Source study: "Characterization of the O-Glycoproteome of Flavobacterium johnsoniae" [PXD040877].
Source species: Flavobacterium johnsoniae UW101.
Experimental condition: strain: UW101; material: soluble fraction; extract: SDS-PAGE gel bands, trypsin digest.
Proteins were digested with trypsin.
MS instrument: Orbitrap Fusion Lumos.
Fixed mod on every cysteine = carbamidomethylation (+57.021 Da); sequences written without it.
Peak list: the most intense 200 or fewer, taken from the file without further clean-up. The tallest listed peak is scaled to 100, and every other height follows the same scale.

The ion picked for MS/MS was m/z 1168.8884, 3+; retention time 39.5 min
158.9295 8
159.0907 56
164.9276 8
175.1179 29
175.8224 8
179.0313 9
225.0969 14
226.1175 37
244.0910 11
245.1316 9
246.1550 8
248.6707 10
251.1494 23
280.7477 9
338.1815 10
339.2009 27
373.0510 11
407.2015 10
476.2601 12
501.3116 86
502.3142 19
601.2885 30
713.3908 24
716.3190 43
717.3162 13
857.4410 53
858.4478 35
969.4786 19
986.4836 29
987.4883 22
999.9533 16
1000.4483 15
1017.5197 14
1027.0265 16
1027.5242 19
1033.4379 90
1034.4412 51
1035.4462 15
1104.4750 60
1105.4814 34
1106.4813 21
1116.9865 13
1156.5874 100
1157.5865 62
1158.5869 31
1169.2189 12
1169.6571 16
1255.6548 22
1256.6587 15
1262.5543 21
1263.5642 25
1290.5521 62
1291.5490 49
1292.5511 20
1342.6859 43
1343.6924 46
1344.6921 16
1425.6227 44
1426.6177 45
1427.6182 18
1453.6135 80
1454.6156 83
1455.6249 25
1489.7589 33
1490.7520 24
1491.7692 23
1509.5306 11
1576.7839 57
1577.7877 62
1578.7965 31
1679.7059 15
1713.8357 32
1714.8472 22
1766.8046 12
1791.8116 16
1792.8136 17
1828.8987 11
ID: RIESDDTTDAWYPQLHSFSVGLEGSPDLAAAR, probability 99%
Modifications: none
Formula: C153H230N42O53
Mass error: -4.6 ppm
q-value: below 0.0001
Source protein: asparagine synthase (glutamine-hydrolyzing) (Fjoh_2251, A5FHN9)
Species: Flavobacterium johnsoniae
Neutral mass: 3503.643 Da
Order taken from the database: R1-D5, T7-D9, P13-L15, G21-L22, G24-S25, P26-D27, L28-A30
Peak labels: 159.09 -> Imm-W, 175.12 -> y1, 225.10 -> int. HS, 226.12 -> int. PQ, 246.16 -> y2, 251.15 -> int. LH, 338.18 -> int. LHS, 339.20 -> int. PQL, 476.26 -> int. PQLH, 501.31 -> y5, 502.31 -> y5 iso1, 601.29 -> b5, 713.39 -> y7, 716.32 -> b6, 717.32 -> b6 iso1, 857.44 -> y9, 858.45 -> y9 iso1, 969.48 -> y19-NH3++, 986.48 -> y10, 987.49 -> y10 iso1, 1017.52 -> y20-H2O++, 1033.44 -> b9, 1034.44 -> b9 iso1, 1035.45 -> b9 iso2, 1104.48 -> b10, 1105.48 -> b10 iso1, 1106.48 -> b10 iso2, 1116.99 -> b19-NH3++, 1156.59 -> y12, 1157.59 -> y12 iso1, 1158.59 -> y12 iso2, 1255.65 -> y13, 1256.66 -> y13 iso1, 1262.55 -> a11, 1263.56 -> a11 iso1, 1290.55 -> b11, 1291.55 -> b11 iso1, 1292.55 -> b11 iso2, 1342.69 -> y14, 1343.69 -> y14 iso1, 1344.69 -> y14 iso2, 1425.62 -> a12, 1426.62 -> a12 iso1, 1427.62 -> a12 iso2, 1453.61 -> b12, 1454.62 -> b12 iso1, 1455.62 -> b12 iso2, 1489.76 -> y15, 1490.75 -> y15 iso1, 1576.78 -> y16, 1577.79 -> y16 iso1, 1578.80 -> y16 iso2, 1713.84 -> y17, 1714.85 -> y17 iso1, 1791.81 -> b15, 1792.81 -> b15 iso1